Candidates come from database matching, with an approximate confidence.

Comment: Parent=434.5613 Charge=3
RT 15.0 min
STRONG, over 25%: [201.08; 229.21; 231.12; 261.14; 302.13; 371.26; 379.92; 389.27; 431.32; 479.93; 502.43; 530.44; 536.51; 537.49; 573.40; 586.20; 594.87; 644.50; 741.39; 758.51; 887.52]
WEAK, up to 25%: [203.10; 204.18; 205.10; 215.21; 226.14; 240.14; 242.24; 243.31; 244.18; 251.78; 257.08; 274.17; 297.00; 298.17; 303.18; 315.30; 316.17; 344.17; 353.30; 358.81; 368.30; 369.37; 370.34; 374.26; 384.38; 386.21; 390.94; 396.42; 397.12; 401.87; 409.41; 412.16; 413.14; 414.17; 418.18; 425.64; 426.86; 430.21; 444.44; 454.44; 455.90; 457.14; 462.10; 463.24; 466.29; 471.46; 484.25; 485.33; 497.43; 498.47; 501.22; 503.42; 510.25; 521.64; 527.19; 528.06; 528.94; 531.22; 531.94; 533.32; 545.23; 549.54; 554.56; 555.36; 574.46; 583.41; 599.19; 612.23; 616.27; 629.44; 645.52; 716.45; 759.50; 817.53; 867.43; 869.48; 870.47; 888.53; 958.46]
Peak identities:
204.18	y2
261.14	y3
389.27	y4
502.43	y5
573.40	y6
644.50	y7
758.51	y8
379.92	y8^2
887.52	y9
444.44	y9^2
479.93	y10^2
537.49	y11^2
594.87	y12^2
229.21	b2
344.17	b3
244.18	y3-NH3
485.33	y5-NH3
201.08	a2
316.17	a3
503.42	y5 isotope
574.46	y6 isotope
645.52	y7 isotope
759.50	y8 isotope
888.53	y9 isotope
Proposed sequence: LDDAENAALKGGK
Estimated confidence: near certain, 99%
Error: -0.2 ppm | Share of listed intensity explained: 44% | Cleavages seen: 11 of 12 | Protein: Myosin-3 (myo-3, P12844) | Residues: 1810-1822 | Taxon: Caenorhabditis elegans | Measured neutral mass: 1300.662 Da

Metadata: The material is from Caenorhabditis elegans. Sample conditions: strain: N2; genotype: wild type; material: whole worms; time: young adult; extract: amyloid enrichment (water-recovered, NaCl-precipitated insoluble fraction). The peptides come from proteins digested with trypsin. Precursors were fragmented using HCD; instrument: Orbitrap Fusion Lumos. MS2 resolution: low (0.5 m/z tolerance).